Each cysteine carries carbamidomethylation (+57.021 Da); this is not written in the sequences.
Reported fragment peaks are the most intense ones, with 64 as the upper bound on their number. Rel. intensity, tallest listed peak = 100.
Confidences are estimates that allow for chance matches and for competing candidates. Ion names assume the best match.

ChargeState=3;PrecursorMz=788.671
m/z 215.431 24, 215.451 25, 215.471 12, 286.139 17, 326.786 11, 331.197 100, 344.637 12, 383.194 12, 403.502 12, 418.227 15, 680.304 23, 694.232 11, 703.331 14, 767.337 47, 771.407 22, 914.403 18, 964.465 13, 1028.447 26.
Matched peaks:
y5	680.304
y6	767.337
y7	914.403
y8	1028.447
b6	694.232
Leading candidate: TM(+15.99)NDSEIAESLENFSTQM(+15.99)ER [good, 90%]
PTMs: oxidation on M2 and oxidation on M18 | Molecular formula: C94H150N26O41S2 | Calculated monoisotopic mass: 2362.9893 Da | Cleavages seen: 5 of 19 | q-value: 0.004

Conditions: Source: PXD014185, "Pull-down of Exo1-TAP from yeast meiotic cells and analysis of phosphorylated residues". Source organism: Saccharomyces cerevisiae. The sample: strain: VBD2070; material: meiotic cells; genotype: ndt80 deletion, Exo1-TAP, inducible CDC5; treatment: CDC5 induction; time: 8 h 15 min in meiosis (1 h 15 min after CDC5 induction); medium: sporulation medium; extract: Exo1-TAP pull-down, excised gel band. The enzyme used for digestion was trypsin. MS/MS on Q Exactive HF-X, fragmentation by HCD.